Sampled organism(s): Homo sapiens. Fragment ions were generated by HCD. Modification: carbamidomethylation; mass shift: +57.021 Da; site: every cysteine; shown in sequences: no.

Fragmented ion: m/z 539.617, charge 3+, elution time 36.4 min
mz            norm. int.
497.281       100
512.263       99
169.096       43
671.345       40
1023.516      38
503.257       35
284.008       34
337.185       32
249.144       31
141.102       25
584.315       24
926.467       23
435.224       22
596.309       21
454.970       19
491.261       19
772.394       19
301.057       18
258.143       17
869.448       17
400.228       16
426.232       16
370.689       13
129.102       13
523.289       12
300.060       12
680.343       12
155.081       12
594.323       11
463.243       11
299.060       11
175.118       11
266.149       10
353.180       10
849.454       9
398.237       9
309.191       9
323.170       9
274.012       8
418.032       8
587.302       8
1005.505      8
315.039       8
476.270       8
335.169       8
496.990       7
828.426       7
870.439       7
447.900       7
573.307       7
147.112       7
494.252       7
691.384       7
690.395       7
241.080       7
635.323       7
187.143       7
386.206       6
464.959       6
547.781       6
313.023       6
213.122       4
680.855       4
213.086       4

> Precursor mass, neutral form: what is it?
That works out to 1615.829 Da: (m/z − 1.00728) × 3.

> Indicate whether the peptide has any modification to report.
None.

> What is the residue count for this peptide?
Residue count: 18.

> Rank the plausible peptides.
1. SGLPAPAPGPTSSPGPAR - 0.99

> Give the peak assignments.
497.28 is y5, 512.26 is y11++, 169.10 is internal PA, 671.35 is y7, 1023.52 is y11, 503.26 is y11-H2O++, 337.19 is b4-H2O, 249.14 is y5++, 141.10 is internal PA-CO, 584.32 is y6, 926.47 is y10, 435.22 is y9++, 596.31 is y13++, 491.26 is internal PAPAPG, 772.39 is y8, 258.14 is b3, 869.45 is y9, 400.23 is y4, 426.23 is b5, 523.29 is b6, 680.34 is y15++, 155.08 is internal PG, 594.32 is b7, 175.12 is y1, 266.15 is internal PAP, 353.18 is internal PGPT, 398.24 is a5, 323.17 is internal PAPG, 587.30 is y13-H2O++, 1005.51 is y11-H2O, 691.38 is b8, 547.78 is y12++

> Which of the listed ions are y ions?
y1, y4, y5, y6, y7, y8, y9, y10, y11, y12, y13 and y15.

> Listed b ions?
b3, b5, b6, b7 and b8.